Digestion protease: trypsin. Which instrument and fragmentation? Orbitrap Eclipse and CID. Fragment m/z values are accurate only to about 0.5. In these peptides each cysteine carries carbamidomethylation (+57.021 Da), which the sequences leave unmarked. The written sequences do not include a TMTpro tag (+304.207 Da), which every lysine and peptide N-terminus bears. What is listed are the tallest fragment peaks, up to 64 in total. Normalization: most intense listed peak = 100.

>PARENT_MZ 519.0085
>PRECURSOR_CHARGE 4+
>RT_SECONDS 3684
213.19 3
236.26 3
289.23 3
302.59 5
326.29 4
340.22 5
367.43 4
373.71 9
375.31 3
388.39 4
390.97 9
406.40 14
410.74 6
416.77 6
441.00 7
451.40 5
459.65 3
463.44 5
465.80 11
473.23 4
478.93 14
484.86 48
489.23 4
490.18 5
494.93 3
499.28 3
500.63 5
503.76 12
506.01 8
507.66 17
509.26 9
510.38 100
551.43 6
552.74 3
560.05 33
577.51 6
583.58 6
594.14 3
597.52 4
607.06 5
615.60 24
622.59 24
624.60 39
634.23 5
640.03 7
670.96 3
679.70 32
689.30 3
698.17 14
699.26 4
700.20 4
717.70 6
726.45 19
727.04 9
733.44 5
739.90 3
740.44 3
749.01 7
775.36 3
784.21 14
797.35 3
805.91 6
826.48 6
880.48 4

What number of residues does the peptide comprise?
It contains 16 residues.

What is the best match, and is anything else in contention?
TTDGFETHFGVNHLGH (confidence 0.99)

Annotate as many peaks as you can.
213.19 y_2; 326.29 y_3; 463.44 y_4; 577.51 y_5; 441.00 y_8++; 509.26 y_9++; 560.05 y_10++; 373.71 y_10+++; 624.60 y_11++; 698.17 y_12++; 465.80 y_12+++; 726.45 y_13++; 484.86 y_13+++; 784.21 y_14++; 406.40 b_1; 507.66 b_2; 622.59 b_3; 679.70 b_4